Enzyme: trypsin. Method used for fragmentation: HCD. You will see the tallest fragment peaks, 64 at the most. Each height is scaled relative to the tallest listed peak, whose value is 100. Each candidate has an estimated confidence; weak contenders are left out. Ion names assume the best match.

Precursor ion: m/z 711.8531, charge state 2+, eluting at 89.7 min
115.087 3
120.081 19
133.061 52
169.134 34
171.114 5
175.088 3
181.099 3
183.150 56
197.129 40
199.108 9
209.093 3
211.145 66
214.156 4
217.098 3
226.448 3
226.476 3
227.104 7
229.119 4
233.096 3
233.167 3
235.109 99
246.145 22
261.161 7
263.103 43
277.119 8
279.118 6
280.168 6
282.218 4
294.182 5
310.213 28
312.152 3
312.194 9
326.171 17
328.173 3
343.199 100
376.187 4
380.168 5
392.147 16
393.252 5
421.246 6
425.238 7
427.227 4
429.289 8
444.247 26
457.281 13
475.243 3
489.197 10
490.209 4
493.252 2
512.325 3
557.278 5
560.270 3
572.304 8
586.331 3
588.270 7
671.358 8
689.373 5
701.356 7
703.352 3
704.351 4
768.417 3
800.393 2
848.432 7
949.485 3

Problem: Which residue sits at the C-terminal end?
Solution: N, asparagine.

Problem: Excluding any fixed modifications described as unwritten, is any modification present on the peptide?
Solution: No, none.

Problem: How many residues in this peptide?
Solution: 12 residues.

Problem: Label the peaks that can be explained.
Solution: 133.061 [y1 +N], 246.145 [y2 +L], 343.199 [y3 +P], 444.247 [y4 +T], 263.103 [b2 +DF], 392.147 [b3 +E], 489.197 [b4 +P], 588.270 [b5 +V], 701.356 [b6 +L], 229.119 [y2-NH3], 326.171 [y3-NH3], 557.278 [y5-H2O], 704.351 [y6-H2O], 235.109 [a2], 560.270 [a5], 169.134 [int(PV-CO)], 171.114 [int(TP-CO)], 181.099 [int(TP-H2O)], 183.150 [int(PL-CO)], 197.129 [int(PV)], 199.108 [int(TP)], 209.093 [int(EP-H2O)], 211.145 [int(PL)], 227.104 [int(EP)], 233.096 [int(MT)], 233.167 [int(LF-CO)], 261.161 [int(LF)], 277.119 [int(FE)], 279.118 [int(FM)], 294.182 [int(TPL-H2O)], 310.213 [int(PVL)], 312.194 [int(TPL)], 380.168 [int(FMT)], 457.281 [int(PVLF)], 493.252 [int(LFMT)], 689.373 [int(PVLFMT)], 120.081 [imm F]

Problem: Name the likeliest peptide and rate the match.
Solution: DFEPVLFMTPLN
Assignment confidence: 99%